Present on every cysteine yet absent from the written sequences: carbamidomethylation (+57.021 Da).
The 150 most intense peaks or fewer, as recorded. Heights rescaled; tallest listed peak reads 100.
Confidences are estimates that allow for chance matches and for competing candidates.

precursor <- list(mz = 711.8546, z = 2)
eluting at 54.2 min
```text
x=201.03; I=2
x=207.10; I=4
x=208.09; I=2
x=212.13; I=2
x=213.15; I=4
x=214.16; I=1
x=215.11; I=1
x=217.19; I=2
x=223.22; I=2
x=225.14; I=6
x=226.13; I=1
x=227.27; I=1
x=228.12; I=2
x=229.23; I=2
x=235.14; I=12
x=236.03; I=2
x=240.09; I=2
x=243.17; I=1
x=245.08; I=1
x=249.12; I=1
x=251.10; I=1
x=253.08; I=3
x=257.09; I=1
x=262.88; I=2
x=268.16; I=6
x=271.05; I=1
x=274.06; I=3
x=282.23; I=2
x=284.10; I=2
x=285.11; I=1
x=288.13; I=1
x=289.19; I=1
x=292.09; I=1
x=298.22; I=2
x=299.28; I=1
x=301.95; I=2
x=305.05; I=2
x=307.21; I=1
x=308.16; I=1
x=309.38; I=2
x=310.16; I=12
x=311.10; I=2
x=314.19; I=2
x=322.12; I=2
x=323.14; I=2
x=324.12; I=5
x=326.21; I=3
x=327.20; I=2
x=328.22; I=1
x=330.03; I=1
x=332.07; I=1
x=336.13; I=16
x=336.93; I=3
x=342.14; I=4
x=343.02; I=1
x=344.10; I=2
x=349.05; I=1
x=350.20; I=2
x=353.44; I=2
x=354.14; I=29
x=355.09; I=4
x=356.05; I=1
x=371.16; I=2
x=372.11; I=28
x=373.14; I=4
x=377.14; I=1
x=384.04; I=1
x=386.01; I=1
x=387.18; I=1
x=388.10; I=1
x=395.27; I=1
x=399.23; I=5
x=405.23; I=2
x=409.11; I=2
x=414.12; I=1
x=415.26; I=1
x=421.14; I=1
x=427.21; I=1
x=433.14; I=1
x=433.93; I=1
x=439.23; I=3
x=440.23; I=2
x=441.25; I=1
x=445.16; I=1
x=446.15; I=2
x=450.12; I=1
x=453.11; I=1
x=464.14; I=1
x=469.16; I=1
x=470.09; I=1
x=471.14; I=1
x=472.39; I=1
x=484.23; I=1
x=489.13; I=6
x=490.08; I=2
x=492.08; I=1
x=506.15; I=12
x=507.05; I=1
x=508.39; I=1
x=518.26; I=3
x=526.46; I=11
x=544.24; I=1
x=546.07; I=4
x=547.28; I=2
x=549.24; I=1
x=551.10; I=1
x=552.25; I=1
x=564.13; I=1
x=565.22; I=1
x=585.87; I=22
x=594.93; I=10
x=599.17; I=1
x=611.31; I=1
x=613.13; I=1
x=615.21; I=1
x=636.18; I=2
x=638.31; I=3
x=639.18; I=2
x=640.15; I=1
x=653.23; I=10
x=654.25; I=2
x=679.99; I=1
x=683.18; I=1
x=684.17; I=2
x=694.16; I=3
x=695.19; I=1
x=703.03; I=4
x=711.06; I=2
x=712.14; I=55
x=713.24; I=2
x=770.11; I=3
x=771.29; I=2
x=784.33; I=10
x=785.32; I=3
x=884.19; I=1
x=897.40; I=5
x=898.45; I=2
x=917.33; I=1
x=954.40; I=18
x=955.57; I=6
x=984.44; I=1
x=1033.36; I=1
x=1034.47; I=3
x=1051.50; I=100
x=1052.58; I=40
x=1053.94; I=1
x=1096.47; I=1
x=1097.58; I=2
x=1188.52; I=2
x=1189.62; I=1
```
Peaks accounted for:
1051.50: y9+
1052.58: y9+ isotope
354.14: b3-H2O+
372.11: b3+
585.87: y10-H2O++
954.40: y8+
235.14: b2+
506.15: y4+
526.46: y9++
594.93: y10++
784.33: y6+
653.23: y5+
955.57: y8+ isotope
489.13: y4-NH3+
897.40: y7+
373.14: b3+ isotope
207.10: a2+
1034.47: y9-NH3+
785.32: y6+ isotope
638.31: y11++
344.10: a3+
898.45: y7+ isotope
305.05: y2-NH3+
654.25: y5+ isotope
490.08: y4-NH3+ isotope
507.05: y4+ isotope
Candidates:
- FSHPGLMFPSFR, probability 0.99
PTMs: none; Chemical formula: C68H95N17O15S; Theoretical neutral mass: 1421.6914 Da; Precursor mass error: +2.3 ppm; Share of listed intensity explained: 54%; From protein: Uncharacterized protein YfmG (yfmG, O34722); Residues: 437-448; Organism: Bacillus subtilis; Specificity: one end was not made by the enzyme; Residues whose order the peaks leave open: P9-R12

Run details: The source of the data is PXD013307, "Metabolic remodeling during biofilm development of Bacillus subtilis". Sample origin: Bacillus subtilis subsp. subtilis NCIB 3610 = ATCC 6051 = DSM 10. Cell pellets lysed in 6 M guanidine HCl with heating, methanol precipitation, reduction/alkylation (TCEP/CAA) in urea, overnight trypsin digestion, Strata-X desalting; peptides analysed by nanoLC-MS/MS on Orbitrap instruments. Proteins were subjected to digestion with trypsin. The fragmentation method was HCD. The fragment scans are low resolution (about ±0.5 m/z).